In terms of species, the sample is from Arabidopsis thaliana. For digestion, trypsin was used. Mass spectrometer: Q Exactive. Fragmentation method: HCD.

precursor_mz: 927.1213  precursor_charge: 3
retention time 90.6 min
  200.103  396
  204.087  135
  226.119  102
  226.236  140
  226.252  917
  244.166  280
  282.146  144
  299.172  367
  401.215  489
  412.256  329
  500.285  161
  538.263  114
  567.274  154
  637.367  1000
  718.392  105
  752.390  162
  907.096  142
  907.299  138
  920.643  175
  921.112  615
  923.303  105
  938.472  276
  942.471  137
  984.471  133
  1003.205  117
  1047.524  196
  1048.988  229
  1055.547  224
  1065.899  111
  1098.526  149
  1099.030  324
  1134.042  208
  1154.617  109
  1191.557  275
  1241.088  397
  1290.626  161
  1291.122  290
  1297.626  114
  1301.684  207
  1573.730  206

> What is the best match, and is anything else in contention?
QAVVDAVESGHIGGYSGDVWDPQPAPK
Est. probability: 99%
Next best: none found

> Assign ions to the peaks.
200.103 b2, 226.119 int. PQ, 244.166 y2, 282.146 b3-NH3, 299.172 b3, 412.256 y4, 538.263 b11-H2O 2+, 567.274 b6-NH3, 637.367 y6, 752.390 y7, 921.112 p-H2O 3+, 938.472 y8, 984.471 y19 2+, 1048.988 y20 2+, 1098.526 y21 2+, 1099.030 y21 2+ isotope, 1134.042 y22 2+, 1191.557 y23 2+, 1241.088 y24 2+, 1290.626 y25 2+, 1291.122 y25 2+ isotope, 1573.730 y15